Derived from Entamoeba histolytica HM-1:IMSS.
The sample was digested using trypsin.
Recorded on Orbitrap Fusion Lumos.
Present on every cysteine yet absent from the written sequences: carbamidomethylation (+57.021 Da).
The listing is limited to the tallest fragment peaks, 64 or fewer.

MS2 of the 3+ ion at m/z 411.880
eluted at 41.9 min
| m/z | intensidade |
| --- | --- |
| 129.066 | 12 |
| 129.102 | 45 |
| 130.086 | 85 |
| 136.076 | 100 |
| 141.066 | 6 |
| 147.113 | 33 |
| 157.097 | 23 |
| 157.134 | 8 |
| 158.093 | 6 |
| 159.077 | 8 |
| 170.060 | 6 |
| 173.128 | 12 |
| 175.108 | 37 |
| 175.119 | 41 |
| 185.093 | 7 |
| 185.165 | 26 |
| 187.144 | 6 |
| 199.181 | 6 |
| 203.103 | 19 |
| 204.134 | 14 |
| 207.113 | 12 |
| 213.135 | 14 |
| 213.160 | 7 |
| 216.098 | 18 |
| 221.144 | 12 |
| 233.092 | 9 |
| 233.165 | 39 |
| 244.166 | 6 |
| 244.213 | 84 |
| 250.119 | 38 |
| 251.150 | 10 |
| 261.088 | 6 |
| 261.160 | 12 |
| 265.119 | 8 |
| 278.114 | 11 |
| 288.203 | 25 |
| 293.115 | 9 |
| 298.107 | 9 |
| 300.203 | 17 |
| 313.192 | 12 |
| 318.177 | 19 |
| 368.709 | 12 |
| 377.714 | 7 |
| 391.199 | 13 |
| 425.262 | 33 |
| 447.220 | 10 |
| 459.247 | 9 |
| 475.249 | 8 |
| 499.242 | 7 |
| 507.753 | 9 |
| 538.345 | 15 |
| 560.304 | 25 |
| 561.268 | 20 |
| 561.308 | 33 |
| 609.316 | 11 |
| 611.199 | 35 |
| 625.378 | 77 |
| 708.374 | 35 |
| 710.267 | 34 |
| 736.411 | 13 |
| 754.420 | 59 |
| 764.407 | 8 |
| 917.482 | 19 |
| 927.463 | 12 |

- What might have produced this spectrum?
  {"TTNYESIHLR": "99%"}

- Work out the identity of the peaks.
  136.076 immonium Y, 158.093 y1-NH3, 175.108 a2, 175.119 y1, 185.093 b2-H2O, 203.103 b2, 213.135 y3²⁺, 261.160 y4-NH3²⁺, 288.203 y2, 313.192 y5²⁺, 368.709 y6-H2O²⁺, 377.714 y6²⁺, 425.262 y3, 459.247 y7²⁺, 507.753 y8-NH3²⁺, 538.345 y4, 625.378 y5, 736.411 y6-H2O, 754.420 y6, 917.482 y7

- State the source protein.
  Ras guanine nucleotide exchange factor, putative (EHI_023270, C4LUN8), residues 193 to 202.

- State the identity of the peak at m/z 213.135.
  The ion y3²⁺ gives the peak at m/z 213.135; it corresponds to the last 3 residues (HLR), charge 2+.